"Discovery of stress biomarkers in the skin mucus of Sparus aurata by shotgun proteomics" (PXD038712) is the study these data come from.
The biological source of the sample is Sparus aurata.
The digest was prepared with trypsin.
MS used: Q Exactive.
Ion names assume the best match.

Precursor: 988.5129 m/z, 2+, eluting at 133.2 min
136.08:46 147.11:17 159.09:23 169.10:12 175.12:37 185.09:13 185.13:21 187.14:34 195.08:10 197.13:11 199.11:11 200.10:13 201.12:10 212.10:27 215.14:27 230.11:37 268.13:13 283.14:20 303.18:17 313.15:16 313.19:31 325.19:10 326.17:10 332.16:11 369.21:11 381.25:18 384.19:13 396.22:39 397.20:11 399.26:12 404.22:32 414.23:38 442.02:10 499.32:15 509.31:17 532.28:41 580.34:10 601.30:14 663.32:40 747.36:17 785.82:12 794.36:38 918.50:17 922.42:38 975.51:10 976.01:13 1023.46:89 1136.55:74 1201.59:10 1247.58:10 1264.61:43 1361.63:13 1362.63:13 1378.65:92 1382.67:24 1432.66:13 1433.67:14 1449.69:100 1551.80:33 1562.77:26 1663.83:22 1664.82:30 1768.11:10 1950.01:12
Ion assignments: y(12) = 1449.69 | y(11) = 1378.65 | y(8) = 1023.46 | y(9) = 1136.55 | y(10) = 1264.61 | y(4) = 532.28 | y(5) = 663.32 | b(4)-18 = 396.22 | y(7) = 922.42 | b(4) = 414.23 | y(6) = 794.36 | internal QT = 230.11 | y(1) = 175.12 | internal TL-28 = 187.14 | y(3) = 404.22 | b(3) = 313.19 | y(14) isotope = 1664.82 | internal TL = 215.14 | internal QT-18 = 212.10 | y(13) = 1562.77 | y(14) = 1663.83 | b(2) = 185.13 | b(5)-18 = 509.31 | y(2) = 303.18 | y(12)-17 isotope = 1433.67 | y(11)-17 = 1361.63 | y(11)-17 isotope = 1362.63 | y(12)-17 = 1432.66 | internal AQ = 200.10 | internal TL-18 = 197.13 | b(4)-17 = 397.20 | b(6)-18 = 580.34 | y(10)-17 = 1247.58
ID: LAQTLANQLTQMMQTQR (good, 90%)
Modified residues: none | Chemical formula: C81H142N26O27S2 | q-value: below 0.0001 | Taxon: Sparus aurata